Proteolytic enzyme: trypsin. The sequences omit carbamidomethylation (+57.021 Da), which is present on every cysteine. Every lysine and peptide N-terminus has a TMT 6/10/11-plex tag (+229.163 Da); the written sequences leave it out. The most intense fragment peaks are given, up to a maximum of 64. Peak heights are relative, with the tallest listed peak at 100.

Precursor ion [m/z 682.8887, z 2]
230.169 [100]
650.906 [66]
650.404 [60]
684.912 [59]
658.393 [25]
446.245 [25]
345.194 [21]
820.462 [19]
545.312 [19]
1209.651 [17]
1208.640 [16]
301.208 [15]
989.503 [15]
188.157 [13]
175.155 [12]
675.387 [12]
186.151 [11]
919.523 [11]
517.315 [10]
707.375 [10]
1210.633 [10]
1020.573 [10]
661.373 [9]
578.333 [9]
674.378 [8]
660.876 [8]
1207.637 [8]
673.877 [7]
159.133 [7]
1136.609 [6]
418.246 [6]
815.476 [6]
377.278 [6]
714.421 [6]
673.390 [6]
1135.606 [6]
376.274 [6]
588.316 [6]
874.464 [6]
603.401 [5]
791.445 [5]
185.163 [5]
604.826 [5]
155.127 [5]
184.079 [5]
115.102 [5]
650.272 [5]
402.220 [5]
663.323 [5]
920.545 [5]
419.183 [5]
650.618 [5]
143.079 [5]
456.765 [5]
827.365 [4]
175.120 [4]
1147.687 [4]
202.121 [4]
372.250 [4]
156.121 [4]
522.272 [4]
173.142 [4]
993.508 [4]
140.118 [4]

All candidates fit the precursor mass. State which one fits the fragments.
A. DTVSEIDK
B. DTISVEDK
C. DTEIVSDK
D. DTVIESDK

D fits best.

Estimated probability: 99%
Ion assignments: {"cleaved tag": 230.17, "b1": 345.19, "y1": 376.27, "y5-NH3(2+)": 402.22, "a2": 418.25, "b2": 446.25, "a3": 517.32, "b3": 545.31, "y3": 578.33, "b4": 658.39, "precursor-H2O(2+)": 673.88, "precursor-NH3(2+)": 674.38, "y4": 707.38, "y5": 820.46, "b6": 874.46, "y6": 919.52, "b7": 989.50, "y7": 1020.57}